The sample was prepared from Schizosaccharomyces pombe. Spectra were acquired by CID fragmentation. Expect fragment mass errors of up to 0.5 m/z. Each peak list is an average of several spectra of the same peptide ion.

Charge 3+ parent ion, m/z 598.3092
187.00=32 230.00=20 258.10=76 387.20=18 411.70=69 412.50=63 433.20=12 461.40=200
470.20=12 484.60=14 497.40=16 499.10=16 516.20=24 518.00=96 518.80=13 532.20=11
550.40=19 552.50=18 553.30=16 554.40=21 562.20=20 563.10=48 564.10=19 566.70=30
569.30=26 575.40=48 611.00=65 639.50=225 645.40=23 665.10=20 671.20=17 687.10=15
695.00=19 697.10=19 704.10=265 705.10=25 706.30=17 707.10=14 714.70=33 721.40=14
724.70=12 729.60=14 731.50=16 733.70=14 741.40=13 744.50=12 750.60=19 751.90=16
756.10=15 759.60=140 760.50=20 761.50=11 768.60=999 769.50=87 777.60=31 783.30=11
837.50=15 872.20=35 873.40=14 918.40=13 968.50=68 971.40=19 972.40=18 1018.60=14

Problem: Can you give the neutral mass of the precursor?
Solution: Mass (neutral) 1791.906 Da, computed as (m/z − 1.00728) × 3.

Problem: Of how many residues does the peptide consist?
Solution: Length: 15 residues.

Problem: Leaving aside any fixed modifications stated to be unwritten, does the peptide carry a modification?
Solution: No modifications to list.

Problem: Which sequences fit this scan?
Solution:
1. AWEEGWIVPRPPAER (very high)

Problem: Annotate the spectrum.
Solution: 258.10: b(2), 411.70: y(7)++, 461.40: y(8)++, 516.20: b(4), 518.00: y(9)++, 569.30: y(5), 611.00: y(10)++, 639.50: y(11)++, 704.10: y(12)++, 759.60: y(13)-H2O++, 768.60: y(13)++

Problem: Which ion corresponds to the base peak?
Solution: The peak at m/z 768.60 belongs to y(13)++, i.e. the last 13 residues (EEGWIVPRPPAER), charge 2+.

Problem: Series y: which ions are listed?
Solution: y5, y7, y8, y9, y10, y11, y12 and y13.

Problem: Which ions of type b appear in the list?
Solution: b2 and b4.

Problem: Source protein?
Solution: Glutamate synthase [NADH] (glt1, Q9C102), residues 1739 to 1753.